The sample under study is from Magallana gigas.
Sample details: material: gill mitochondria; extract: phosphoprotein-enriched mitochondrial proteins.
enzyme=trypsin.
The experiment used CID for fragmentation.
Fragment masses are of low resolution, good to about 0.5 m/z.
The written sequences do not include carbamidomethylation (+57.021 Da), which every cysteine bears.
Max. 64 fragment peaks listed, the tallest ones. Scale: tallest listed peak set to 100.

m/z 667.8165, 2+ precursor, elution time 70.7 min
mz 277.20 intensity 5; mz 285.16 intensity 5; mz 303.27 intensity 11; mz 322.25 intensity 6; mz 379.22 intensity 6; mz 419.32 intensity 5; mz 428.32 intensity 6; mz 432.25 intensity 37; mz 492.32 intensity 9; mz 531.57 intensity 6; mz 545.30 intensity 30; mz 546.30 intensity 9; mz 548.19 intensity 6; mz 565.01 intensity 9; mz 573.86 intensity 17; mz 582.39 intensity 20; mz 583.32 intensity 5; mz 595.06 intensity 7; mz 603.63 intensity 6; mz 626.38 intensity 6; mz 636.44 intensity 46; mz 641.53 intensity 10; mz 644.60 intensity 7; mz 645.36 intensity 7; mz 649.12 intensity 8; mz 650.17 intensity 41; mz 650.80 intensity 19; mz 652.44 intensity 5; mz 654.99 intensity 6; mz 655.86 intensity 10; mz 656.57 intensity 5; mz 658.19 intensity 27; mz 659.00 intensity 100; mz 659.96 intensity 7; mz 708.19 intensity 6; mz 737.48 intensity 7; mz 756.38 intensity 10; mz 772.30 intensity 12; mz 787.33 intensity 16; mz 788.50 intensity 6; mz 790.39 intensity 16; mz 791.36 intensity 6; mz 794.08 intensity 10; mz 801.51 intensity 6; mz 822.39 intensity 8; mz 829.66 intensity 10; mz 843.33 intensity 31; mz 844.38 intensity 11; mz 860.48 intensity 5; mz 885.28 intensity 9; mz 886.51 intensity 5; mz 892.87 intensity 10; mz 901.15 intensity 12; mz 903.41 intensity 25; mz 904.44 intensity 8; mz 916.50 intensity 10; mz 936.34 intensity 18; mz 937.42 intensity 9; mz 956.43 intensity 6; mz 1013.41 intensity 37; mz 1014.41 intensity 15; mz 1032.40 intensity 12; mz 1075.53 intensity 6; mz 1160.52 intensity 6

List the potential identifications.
{"GMTEEEILEQR": "99%"}

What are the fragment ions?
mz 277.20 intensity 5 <?>; mz 285.16 intensity 5 <y2-H2O>; mz 303.27 intensity 11 <y2>; mz 322.25 intensity 6 <?>; mz 379.22 intensity 6 <?>; mz 419.32 intensity 5 <b4>; mz 428.32 intensity 6 <?>; mz 432.25 intensity 37 <y3>; mz 492.32 intensity 9 <?>; mz 531.57 intensity 6 <?>; mz 545.30 intensity 30 <y4>; mz 546.30 intensity 9 <y4+i>; mz 548.19 intensity 6 <b5>; mz 565.01 intensity 9 <y9-H2O²⁺>; mz 573.86 intensity 17 <y9²⁺>; mz 582.39 intensity 20 <?>; mz 583.32 intensity 5 <?>; mz 595.06 intensity 7 <?>; mz 603.63 intensity 6 <?>; mz 626.38 intensity 6 <?>; mz 636.44 intensity 46 <?>; mz 641.53 intensity 10 <?>; mz 644.60 intensity 7 <?>; mz 645.36 intensity 7 <?>; mz 649.12 intensity 8 <?>; mz 650.17 intensity 41 <?>; mz 650.80 intensity 19 <?>; mz 652.44 intensity 5 <?>; mz 654.99 intensity 6 <?>; mz 655.86 intensity 10 <?>; mz 656.57 intensity 5 <?>; mz 658.19 intensity 27 <y5>; mz 659.00 intensity 100 <p-H2O²⁺>; mz 659.96 intensity 7 <?>; mz 708.19 intensity 6 <?>; mz 737.48 intensity 7 <?>; mz 756.38 intensity 10 <?>; mz 772.30 intensity 12 <b7-H2O>; mz 787.33 intensity 16 <y6>; mz 788.50 intensity 6 <y6+i>; mz 790.39 intensity 16 <b7>; mz 791.36 intensity 6 <b7+i>; mz 794.08 intensity 10 <?>; mz 801.51 intensity 6 <?>; mz 822.39 intensity 8 <?>; mz 829.66 intensity 10 <?>; mz 843.33 intensity 31 <?>; mz 844.38 intensity 11 <?>; mz 860.48 intensity 5 <?>; mz 885.28 intensity 9 <b8-H2O>; mz 886.51 intensity 5 <?>; mz 892.87 intensity 10 <?>; mz 901.15 intensity 12 <?>; mz 903.41 intensity 25 <b8>; mz 904.44 intensity 8 <b8+i>; mz 916.50 intensity 10 <y7>; mz 936.34 intensity 18 <?>; mz 937.42 intensity 9 <?>; mz 956.43 intensity 6 <?>; mz 1013.41 intensity 37 <?>; mz 1014.41 intensity 15 <?>; mz 1032.40 intensity 12 <b9>; mz 1075.53 intensity 6 <?>; mz 1160.52 intensity 6 <b10>

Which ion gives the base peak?
At m/z 659.00: p-H2O²⁺, corresponding to the whole peptide after loss of water.

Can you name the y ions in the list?
y2, y3, y4, y5, y6, y7 and y9.

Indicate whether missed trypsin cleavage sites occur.
Missed cleavages: none.